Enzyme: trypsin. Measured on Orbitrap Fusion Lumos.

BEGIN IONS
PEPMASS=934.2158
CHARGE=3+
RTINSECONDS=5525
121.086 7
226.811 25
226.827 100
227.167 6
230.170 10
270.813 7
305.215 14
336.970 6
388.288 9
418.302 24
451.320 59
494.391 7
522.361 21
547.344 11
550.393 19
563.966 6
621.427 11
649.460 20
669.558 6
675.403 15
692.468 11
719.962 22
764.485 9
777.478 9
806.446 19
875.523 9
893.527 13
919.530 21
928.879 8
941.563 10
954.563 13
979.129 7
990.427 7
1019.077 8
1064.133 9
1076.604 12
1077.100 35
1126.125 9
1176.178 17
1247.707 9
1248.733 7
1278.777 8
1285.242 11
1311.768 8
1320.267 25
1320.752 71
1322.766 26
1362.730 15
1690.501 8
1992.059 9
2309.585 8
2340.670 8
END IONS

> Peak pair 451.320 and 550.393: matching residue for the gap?
The step is 99.073; valine (V) has residue mass 99.068 and matches it.

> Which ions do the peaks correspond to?
451.32 -> y1 | 550.39 -> y2 | 649.46 -> y3 | 764.49 -> y4 | 893.53 -> y5 | 719.96 -> y7^2+ | 777.48 -> y8^2+ | 941.56 -> y11^2+ | 418.30 -> b1 | 547.34 -> b2 | 675.40 -> b3 | 806.45 -> b4 | 919.53 -> b5 | 1247.71 -> b8 | 1362.73 -> b9 | 954.56 -> b11^2+ | 1019.08 -> b12^2+ | 1076.60 -> b13^2+ | 1126.13 -> b14^2+ | 875.52 -> y5-H2O | 305.22 -> cleaved tag

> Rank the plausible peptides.
- (+304.21)-LEQMISQIDK(+304.21)LEDVVK(+304.21) (almost certain, 99%)

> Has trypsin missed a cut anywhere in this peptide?
Yes: after K10 (1 in all).

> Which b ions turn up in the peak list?
b1, b2, b3, b4, b5, b8, b9, b11, b12, b13 and b14.